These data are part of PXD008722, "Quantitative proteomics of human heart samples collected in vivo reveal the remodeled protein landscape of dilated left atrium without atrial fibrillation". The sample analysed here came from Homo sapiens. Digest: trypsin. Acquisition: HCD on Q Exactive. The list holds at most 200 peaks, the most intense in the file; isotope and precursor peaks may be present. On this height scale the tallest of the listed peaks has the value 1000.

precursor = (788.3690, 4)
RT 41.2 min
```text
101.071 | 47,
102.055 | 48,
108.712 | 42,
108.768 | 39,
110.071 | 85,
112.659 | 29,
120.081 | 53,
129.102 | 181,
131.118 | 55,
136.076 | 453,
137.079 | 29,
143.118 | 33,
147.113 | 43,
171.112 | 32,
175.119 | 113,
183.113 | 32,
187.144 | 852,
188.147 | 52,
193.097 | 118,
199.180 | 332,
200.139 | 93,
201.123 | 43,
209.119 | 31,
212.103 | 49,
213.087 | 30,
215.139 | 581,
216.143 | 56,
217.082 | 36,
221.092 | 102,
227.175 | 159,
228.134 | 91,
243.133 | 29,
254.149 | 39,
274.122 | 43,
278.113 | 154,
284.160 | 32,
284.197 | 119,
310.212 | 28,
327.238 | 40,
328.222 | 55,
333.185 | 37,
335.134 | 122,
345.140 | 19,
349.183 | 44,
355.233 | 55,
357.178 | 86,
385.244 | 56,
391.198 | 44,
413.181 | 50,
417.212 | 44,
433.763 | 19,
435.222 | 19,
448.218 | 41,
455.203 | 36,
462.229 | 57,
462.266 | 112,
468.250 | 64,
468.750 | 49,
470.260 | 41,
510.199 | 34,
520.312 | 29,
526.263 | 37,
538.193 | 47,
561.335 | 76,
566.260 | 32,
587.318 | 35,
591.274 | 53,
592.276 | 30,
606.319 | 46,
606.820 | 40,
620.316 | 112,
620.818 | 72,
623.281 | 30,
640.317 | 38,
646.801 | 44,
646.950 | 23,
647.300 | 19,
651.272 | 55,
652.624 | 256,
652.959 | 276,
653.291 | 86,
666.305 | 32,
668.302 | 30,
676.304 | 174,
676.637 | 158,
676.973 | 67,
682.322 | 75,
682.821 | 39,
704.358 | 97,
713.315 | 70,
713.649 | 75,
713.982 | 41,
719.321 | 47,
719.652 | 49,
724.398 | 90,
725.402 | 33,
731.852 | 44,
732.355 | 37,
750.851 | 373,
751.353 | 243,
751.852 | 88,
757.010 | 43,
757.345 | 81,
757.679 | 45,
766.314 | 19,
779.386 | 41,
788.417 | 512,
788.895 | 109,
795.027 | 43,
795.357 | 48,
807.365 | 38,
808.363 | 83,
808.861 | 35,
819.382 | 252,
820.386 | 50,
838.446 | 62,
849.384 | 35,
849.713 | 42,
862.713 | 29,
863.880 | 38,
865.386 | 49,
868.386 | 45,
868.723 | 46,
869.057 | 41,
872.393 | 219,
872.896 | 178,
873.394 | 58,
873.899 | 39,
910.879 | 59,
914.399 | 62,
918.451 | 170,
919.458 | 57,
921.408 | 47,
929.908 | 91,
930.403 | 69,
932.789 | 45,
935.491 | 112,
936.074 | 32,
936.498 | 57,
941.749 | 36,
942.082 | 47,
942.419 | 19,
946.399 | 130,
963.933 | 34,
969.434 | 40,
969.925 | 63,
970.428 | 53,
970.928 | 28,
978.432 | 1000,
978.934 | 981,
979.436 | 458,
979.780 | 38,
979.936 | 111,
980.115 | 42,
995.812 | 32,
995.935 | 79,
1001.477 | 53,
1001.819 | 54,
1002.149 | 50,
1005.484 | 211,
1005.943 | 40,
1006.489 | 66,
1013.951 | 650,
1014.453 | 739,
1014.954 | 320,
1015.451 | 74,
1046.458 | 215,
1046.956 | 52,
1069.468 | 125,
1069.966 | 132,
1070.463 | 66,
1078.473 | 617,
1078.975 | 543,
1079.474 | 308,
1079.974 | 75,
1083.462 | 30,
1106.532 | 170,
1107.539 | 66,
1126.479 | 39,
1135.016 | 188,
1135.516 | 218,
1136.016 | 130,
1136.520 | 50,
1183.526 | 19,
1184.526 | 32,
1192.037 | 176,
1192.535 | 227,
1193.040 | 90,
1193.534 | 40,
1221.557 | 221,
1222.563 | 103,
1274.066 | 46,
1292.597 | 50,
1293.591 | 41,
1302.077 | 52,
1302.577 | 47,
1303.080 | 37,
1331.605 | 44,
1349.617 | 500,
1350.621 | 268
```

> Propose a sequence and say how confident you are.
TLLGYGYNLEAPDQDHAARAEVC[+57.0215]SGTGER [high]

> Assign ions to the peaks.
978.43  y18++
978.93  y18++ M+1
187.14  a2
1014.45  y19++ M+1
1013.95  y19++
1078.47  y20++
215.14  b2
1078.98  y20++ M+1
979.44  y18++ M+2
136.08  immonium Y
750.85  y14++
1014.95  y19++ M+2
1079.47  y20++ M+2
652.96  y18+++ M+1
652.62  y18+++
751.35  y14++ M+1
1192.54  y22++ M+1
1221.56  y11
872.39  y16++
1135.52  y21++ M+1
1135.02  y21++
872.90  y16++ M+1
1192.04  y22++
676.30  y19+++
676.64  y19+++ M+1
278.11  internal YN
1069.97  y20-H2O++ M+1
1136.02  y21++ M+2
1069.47  y20-H2O++
335.13  internal GYN
193.10  internal GY-CO
175.12  y1
979.94  y18++ M+3
1222.56  y11 M+1
221.09  internal GY
200.14  internal NL-CO
929.91  y17++
228.13  internal NL
1193.04  y22++ M+2
751.85  y14++ M+2
653.29  y18+++ M+2
357.18  internal NLE
110.07  immonium H
808.36  y15++
757.35  y21+++ M+1
1079.97  y20++ M+3
682.32  y13++
1015.45  y19++ M+3
930.40  y17++ M+1
676.97  y19+++ M+2
1070.46  y20-H2O++ M+2
969.93  y18-NH3++
873.39  y16++ M+2
462.23  y4
385.24  b4
216.14  b2 M+1
328.22  b3
970.43  y18-NH3++ M+1
188.15  a2 M+1
1302.08  y24++
1136.52  y21++ M+3
1292.60  y12
865.39  y8
719.65  y20+++ M+1
795.36  y22+++ M+1
102.06  immonium E
719.32  y20+++
101.07  immonium Q
1302.58  y24++ M+1
942.08  y26+++ M+1
868.72  y24+++ M+1
868.39  y24+++
757.68  y21+++ M+2
646.80  y12++
391.20  internal YNL
757.01  y21+++
795.03  y22+++
849.71  y23+++ M+1
1293.59  y12 M+1
448.22  internal GYNL
869.06  y24+++ M+2
1193.53  y22++ M+3
969.43  y18-H2O++
873.90  y16++ M+3
682.82  y13++ M+1
863.88  y16-NH3++
1303.08  y24++ M+2
941.75  y26+++
587.32  b6-H2O
808.86  y15++ M+1
849.38  y23+++
143.12  internal LG-CO
171.11  internal LG
213.09  internal PD
137.08  immonium Y M+1
243.13  internal LE
310.21  b3-H2O
970.93  y18-NH3++ M+2
942.42  y26+++ M+2
1183.53  y22-NH3++
766.31  y7
647.30  y12++ M+1
345.14  internal GTGE
Likely also present: ILGADTSVDLEETGR (2+, m/z 788.40): b2 227.18, b3 284.20, y3 333.19, b4 355.23, b5 470.26, y5 591.27, y6 704.36, y7 819.38, y8 918.45, y9 1005.48, y10 1106.53, y13 1349.62